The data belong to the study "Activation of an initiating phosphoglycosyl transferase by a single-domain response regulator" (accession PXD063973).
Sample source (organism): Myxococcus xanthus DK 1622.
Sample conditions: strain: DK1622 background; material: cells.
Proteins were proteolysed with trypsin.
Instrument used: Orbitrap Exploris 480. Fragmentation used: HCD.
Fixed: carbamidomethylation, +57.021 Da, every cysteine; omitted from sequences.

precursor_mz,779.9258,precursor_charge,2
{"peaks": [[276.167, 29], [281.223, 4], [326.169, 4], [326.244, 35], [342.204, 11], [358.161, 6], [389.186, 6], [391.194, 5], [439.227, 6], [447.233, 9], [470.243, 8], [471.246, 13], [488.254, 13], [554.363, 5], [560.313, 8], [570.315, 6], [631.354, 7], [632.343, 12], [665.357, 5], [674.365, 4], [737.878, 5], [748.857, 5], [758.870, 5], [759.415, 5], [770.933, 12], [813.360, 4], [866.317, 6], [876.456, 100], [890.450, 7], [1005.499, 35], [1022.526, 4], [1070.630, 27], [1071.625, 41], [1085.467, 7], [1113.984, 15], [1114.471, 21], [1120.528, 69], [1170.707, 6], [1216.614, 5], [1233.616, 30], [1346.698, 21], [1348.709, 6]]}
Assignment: VLLLDEPFGALDTR - 0.99
PTMs: none | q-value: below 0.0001
Peak assignments: {"276.167": "y2", "391.194": "y3", "632.343": "y6", "876.456": "y8", "1005.499": "y9", "1120.528": "y10", "1233.616": "y11", "1346.698": "y12", "326.244": "b3", "342.204": "int. LLD", "358.161": "int. LDE", "471.246": "int. LLDE"}